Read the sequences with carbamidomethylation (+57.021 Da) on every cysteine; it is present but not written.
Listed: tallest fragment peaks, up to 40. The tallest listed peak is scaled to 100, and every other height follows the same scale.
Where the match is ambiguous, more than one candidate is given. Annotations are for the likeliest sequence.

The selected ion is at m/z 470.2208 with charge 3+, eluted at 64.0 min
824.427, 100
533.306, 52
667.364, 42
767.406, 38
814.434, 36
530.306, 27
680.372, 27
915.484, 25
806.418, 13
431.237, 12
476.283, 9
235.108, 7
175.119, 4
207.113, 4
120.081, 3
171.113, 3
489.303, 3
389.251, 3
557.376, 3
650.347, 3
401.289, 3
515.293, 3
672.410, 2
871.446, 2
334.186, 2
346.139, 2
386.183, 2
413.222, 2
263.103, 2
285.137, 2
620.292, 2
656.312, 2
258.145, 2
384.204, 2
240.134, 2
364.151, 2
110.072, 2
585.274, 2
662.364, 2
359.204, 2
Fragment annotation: y1 (175.119); y3 (431.237); y4 (530.306); y5 (667.364); y5²⁺ (334.186); y6 (814.434); y7 (915.484); DFT-H2O internal (346.139); DFT internal (364.151); FHV internal (384.204); TFH internal (386.183); immonium H (110.072); immonium F (120.081)
Hits:
1. ACDFTFHVQQR (secure)
Modified residues: only the fixed ones
Monoisotopic mass: 1407.6354 Da
Precursor error: +3.7 ppm
Bond coverage: 6 of 10
Organism: Toxoplasma gondii
Observed mass: 1407.641 Da
Stretches of unproven order: A1-F4

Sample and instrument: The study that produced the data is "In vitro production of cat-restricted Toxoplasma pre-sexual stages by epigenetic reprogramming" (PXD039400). The study's record names Homo sapiens and Toxoplasma gondii RH. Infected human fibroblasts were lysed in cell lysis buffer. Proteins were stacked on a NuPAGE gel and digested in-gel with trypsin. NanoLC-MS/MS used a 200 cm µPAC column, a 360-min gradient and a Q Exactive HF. Conditions of this sample: strain: RH AP2XII-1 mAID / AP2XI-2 mAID; material: infected human foreskin fibroblast cells; genotype: AP2XII-1 and AP2XI-2 conditional double knockdown (auxin-inducible degron); treatment: indole-3-acetic acid (AP2 depletion); time: 48 h; medium: DMEM with 10% fetal bovine serum. Digestion: trypsin. The data come from Q Exactive HF.